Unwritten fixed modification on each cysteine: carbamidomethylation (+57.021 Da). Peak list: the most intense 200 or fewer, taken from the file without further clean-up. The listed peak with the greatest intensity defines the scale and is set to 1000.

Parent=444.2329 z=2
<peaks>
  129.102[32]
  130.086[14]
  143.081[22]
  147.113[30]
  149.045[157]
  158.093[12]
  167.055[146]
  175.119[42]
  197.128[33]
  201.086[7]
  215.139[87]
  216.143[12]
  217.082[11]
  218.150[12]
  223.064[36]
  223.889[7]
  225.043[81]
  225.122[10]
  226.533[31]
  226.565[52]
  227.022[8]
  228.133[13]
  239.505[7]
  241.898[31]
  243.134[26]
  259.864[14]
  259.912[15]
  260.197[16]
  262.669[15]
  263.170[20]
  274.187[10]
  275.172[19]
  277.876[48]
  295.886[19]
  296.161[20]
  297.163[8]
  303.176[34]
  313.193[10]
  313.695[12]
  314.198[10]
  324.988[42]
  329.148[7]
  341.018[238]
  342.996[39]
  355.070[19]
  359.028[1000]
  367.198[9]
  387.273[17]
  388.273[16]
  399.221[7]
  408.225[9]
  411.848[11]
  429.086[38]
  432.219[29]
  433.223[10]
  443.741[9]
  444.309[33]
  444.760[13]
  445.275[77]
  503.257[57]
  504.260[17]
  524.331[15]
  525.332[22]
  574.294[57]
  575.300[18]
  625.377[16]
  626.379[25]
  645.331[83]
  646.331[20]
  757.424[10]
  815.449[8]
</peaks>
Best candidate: ELAAAEGAR
How sure: 99%
Mods: none; Chemical formula: C36H62N12O14; Monoisotopic mass: 886.4508 Da; Precursor error: +0.5 ppm; Backbone bonds with an ion: 6 of 8; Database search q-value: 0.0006
Ion assignments:
175.119 y1 +R
303.176 y3 +GA
432.219 y4 +E
503.257 y5 +A
574.294 y6 +A
645.331 y7 +A
243.134 b2 +EL
158.093 y1-NH3
225.122 b2-H2O
296.161 b3-H2O
367.198 b4-H2O
215.139 a2
216.143 a2 isotope
297.163 b3-H2O isotope
433.223 y4 isotope
504.260 y5 isotope
575.300 y6 isotope
646.331 y7 isotope

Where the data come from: Species: Fomitopsis pinicola. Proteolytic enzyme: trypsin. Measurements were performed with Orbitrap Exploris 480 as the instrument.